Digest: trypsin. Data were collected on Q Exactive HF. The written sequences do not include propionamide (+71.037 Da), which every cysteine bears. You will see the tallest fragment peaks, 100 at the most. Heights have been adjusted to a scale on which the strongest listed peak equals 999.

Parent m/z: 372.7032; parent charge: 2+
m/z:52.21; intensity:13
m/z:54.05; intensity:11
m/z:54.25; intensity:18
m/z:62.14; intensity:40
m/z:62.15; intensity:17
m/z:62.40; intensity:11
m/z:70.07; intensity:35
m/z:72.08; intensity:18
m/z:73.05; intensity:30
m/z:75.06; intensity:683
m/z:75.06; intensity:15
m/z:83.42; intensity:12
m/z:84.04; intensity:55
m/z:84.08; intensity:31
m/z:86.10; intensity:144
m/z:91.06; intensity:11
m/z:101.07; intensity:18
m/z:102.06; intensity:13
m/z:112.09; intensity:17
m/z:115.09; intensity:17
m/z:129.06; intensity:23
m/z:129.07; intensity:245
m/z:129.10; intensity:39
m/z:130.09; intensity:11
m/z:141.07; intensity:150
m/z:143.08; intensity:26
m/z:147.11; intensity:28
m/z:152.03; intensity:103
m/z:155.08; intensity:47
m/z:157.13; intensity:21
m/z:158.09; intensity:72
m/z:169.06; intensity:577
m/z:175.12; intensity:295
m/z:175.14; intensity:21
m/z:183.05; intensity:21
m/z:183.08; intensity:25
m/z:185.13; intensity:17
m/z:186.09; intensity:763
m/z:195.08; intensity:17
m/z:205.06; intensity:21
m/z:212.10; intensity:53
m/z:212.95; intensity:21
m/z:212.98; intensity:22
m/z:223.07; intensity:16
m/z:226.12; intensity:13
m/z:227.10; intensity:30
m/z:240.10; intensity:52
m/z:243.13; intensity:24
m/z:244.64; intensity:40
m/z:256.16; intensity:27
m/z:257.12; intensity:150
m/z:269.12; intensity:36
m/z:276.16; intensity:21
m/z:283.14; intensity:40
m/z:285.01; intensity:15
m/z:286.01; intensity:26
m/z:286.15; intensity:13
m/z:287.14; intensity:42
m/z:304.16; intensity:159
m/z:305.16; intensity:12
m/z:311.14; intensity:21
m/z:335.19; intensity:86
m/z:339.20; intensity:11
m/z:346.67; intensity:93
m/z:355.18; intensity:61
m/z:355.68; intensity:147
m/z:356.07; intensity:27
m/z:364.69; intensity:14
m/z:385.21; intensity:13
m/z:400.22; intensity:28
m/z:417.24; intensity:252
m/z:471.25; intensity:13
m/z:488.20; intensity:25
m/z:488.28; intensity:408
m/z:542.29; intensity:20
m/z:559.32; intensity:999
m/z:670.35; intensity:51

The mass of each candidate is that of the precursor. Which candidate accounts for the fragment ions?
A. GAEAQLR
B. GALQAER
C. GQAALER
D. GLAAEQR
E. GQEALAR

C: GQAALER. Count the b and y ions that match: 2 for A, 3 for B, 8 for C, 1 for D and 3 for E.

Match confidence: confident
Peak labels: {"imm. E-H2O": 84.04, "imm. L/I": 86.10, "imm. Q": 101.07, "imm. E": 102.06, "imm. R-NH3": 112.09, "int. AA-CO": 115.09, "int. AA": 143.08, "int. AL-CO": 157.13, "a2": 158.09, "b2-NH3": 169.06, "y1": 175.12, "int. AL": 185.13, "b2": 186.09, "b3-NH3": 240.10, "int. LE": 243.13, "y4(2+)": 244.64, "int. AAL": 256.16, "b3": 257.12, "y2-H2O": 286.15, "y2-NH3": 287.14, "y2": 304.16, "b4-NH3": 311.14, "y6-H2O(2+)": 335.19, "int. AALE": 385.21, "y3-NH3": 400.22, "y3": 417.24, "y4-NH3": 471.25, "y4": 488.28, "y5-NH3": 542.29, "y5": 559.32, "y6-NH3": 670.35}